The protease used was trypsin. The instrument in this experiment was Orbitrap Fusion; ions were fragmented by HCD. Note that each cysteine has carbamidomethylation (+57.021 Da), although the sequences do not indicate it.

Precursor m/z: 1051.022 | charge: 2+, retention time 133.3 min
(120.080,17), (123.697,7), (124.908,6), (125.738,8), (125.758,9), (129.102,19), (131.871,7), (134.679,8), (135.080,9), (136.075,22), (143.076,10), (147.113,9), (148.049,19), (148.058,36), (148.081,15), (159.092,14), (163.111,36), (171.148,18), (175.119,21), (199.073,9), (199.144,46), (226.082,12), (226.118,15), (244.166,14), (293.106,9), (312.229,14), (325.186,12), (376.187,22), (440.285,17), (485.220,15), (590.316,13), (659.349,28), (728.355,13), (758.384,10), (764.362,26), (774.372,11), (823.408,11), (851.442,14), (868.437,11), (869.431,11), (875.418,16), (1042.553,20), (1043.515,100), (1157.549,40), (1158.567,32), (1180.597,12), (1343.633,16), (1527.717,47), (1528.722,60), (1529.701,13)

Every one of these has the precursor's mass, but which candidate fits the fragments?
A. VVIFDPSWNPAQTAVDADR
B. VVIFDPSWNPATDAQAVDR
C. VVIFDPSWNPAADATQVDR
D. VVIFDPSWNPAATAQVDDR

Candidate B. The b and y ions that match come to 9 for A, 11 for B, 9 for C and 9 for D.

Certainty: secure
Peak labels: 120.08 is imm F | 159.09 is imm W | 171.15 is a2 | 175.12 is y1 | 199.14 is b2 | 312.23 is b3 | 376.19 is internal IFD | 659.35 is y6 | 764.36 is y14++ | 774.37 is y7 | 875.42 is y8 | 1043.52 is y10 | 1157.55 is y11 | 1343.63 is y12 | 1527.72 is y14 | 1528.72 is y14 isotope